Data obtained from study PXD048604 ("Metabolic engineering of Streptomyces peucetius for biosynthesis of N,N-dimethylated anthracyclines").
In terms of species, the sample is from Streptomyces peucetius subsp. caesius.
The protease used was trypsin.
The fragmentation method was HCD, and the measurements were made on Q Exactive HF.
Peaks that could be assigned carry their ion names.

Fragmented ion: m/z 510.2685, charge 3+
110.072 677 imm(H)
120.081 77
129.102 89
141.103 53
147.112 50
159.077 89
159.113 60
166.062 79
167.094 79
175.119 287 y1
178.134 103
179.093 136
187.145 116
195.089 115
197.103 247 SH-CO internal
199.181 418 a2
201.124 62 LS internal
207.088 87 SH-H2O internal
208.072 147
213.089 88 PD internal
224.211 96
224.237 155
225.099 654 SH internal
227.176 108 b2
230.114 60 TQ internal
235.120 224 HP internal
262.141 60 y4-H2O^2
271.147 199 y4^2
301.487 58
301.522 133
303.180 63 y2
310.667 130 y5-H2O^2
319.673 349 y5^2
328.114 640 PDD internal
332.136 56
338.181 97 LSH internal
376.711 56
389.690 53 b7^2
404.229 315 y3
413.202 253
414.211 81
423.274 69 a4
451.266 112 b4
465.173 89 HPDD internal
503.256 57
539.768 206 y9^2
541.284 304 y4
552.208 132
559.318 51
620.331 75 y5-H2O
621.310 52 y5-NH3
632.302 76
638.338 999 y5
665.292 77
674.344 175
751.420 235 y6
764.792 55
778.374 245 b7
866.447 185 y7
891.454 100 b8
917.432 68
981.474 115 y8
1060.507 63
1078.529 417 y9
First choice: LLSHPDDIPHTQR (99%)
Mods: none
Precursor error: +2.8 ppm
Explained intensity: 74%
Bonds covered: 10 of 12
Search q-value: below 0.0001
Neutral mass: 1527.784 Da